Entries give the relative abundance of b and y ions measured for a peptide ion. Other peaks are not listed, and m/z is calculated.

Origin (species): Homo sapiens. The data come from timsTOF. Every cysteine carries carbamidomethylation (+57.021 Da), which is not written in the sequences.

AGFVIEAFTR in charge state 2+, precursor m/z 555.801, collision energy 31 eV
276.134=171 = b3
276.167=49 = y2
375.203=55 = b4
423.235=94 = y3
488.287=63 = b5
494.272=182 = y4
617.329=46 = b6
623.315=478 = y5
688.366=24 = b7
736.399=1000 = y6
835.435=83 = b8
835.467=244 = y7
982.536=72 = y8
1039.557=28 = y9

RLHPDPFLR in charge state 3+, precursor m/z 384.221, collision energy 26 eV
270.192=377 = b2
288.203=739 = y2
310.169=678 = b5^2
407.251=462 = b3
435.271=522 = y3
532.324=1000 = y4
619.331=327 = b5
647.351=322 = y5
716.384=528 = b6
744.404=181 = y6

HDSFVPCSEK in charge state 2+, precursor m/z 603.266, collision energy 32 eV
253.093=116 = b2
340.125=159 = b3
363.187=278 = y3
487.194=226 = b4
586.262=489 = b5
620.271=1000 = y5
683.315=119 = b6
719.339=140 = y6
843.345=47 = b7
866.408=104 = y7
953.440=123 = y8
1059.420=126 = b9
1068.467=294 = y9

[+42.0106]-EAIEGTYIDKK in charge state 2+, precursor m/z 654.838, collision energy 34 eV
243.098=1000 = b2
275.208=600 = y2
356.182=748 = b3
485.224=974 = b4
503.319=530 = y4
542.246=730 = b5
666.382=617 = y5
767.430=539 = y6
824.451=991 = y7
953.494=870 = y8
1066.578=600 = y9
1137.615=583 = y10

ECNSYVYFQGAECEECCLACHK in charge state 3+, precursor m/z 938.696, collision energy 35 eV
284.172=1000 = y2
812.305=671 = y13^2
916.351=264 = b7
948.385=286 = y7
949.868=643 = y15^2
1031.400=564 = y16^2
1063.419=243 = b8
1080.934=671 = y17^2
1162.466=286 = y18^2
1205.982=700 = y19^2
1206.470=643 = y9
1263.003=443 = y20^2

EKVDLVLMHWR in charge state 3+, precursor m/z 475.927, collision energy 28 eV
249.632=583 = y3^2
258.145=736 = b2
315.152=504 = y4^2
357.213=338 = b3
361.198=375 = y2
371.694=1000 = y5^2
421.229=384 = y6^2
472.240=504 = b4
477.771=454 = y7^2
498.257=574 = y3
535.284=463 = y8^2
584.818=481 = y9^2
585.324=560 = b5
629.298=699 = y4
684.393=366 = b6
742.382=639 = y5
797.477=463 = b7
841.450=245 = y6
954.534=269 = y7
1069.561=245 = y8
1168.630=273 = y9

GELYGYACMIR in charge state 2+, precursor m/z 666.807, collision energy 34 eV
300.155=678 = b3
419.243=1000 = y3
463.219=595 = b4
520.240=289 = b5
579.274=421 = y4
650.311=818 = y5
683.304=421 = b6
813.375=926 = y6
870.396=810 = y7
914.371=653 = b8
1033.459=793 = y8
1045.412=587 = b9
1146.543=347 = y9